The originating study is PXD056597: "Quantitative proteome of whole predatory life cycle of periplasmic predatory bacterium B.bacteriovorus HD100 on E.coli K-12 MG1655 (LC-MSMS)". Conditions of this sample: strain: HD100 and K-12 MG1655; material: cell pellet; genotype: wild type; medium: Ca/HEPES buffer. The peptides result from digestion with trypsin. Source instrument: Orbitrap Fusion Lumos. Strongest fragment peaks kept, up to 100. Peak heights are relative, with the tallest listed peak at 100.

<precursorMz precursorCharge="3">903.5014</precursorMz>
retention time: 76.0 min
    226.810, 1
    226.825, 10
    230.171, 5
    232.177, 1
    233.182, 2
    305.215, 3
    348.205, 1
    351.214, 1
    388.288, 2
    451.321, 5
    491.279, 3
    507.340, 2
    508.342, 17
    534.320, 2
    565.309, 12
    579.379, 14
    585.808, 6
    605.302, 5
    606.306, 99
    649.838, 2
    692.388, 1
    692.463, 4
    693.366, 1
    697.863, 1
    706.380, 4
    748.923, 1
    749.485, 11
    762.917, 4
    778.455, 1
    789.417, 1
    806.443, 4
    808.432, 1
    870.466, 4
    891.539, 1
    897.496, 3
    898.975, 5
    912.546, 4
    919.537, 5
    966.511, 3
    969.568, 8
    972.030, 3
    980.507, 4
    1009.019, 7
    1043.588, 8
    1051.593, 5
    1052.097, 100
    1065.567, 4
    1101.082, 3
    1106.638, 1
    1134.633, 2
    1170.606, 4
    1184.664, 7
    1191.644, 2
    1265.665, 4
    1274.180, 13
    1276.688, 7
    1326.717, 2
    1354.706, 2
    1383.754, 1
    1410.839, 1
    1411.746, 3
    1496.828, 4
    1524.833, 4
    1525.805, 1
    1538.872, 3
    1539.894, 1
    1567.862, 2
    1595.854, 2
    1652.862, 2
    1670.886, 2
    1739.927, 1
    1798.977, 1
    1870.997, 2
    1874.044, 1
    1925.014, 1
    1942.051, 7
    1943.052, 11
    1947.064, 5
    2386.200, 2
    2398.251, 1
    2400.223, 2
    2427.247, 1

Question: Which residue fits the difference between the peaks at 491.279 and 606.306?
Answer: The spacing of 115.027 matches aspartate (D), whose residue mass is 115.027.

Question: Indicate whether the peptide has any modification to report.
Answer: Yes, the peptide bears a TMTpro tag on the N-terminus and a TMTpro tag on K20.

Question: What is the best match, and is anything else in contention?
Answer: (+304.21)-GEDPPRVDQLISQGYGLAGK(+304.21) (99%)

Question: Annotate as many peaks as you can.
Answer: 451.321 = y1 | 508.342 = y2 | 579.379 = y3 | 692.463 = y4 | 749.485 = y5 | 912.546 = y6 | 969.568 = y7 | 1184.664 = y9 | 1410.839 = y11 | 1052.097 = y17²⁺ | 491.279 = b2 | 606.306 = b3 | 1170.606 = b8 | 585.808 = b8²⁺ | 649.838 = b9²⁺ | 1411.746 = b10 | 706.380 = b10²⁺ | 1524.833 = b11 | 762.917 = b11²⁺ | 806.443 = b12²⁺ | 1739.927 = b13 | 870.466 = b13²⁺ | 898.975 = b14²⁺ | 980.507 = b15²⁺ | 1009.019 = b16²⁺ | 1065.567 = b17²⁺ | 1101.082 = b18²⁺ | 1043.588 = y17-NH3²⁺ | 697.863 = b10-NH3²⁺ | 1383.754 = a10 | 897.496 = parent-H2O³⁺ | 351.214 = int PPR | 565.309 = int PPRVD | 693.366 = int PPRVDQ | 305.215 = intact tag

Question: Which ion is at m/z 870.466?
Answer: The ion at m/z 870.466 is b13²⁺, corresponding to the first 13 residues (GEDPPRVDQLISQ), charge 2+.

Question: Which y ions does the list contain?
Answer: y1, y2, y3, y4, y5, y6, y7, y9, y11 and y17.

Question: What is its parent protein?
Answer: ABC-type organic solvent resistance transport system substrate-bindin protein (Bd3803, Q6MGW6), residues 135 to 154.

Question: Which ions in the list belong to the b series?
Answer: b2, b3, b8, b9, b10, b11, b12, b13, b14, b15, b16, b17 and b18.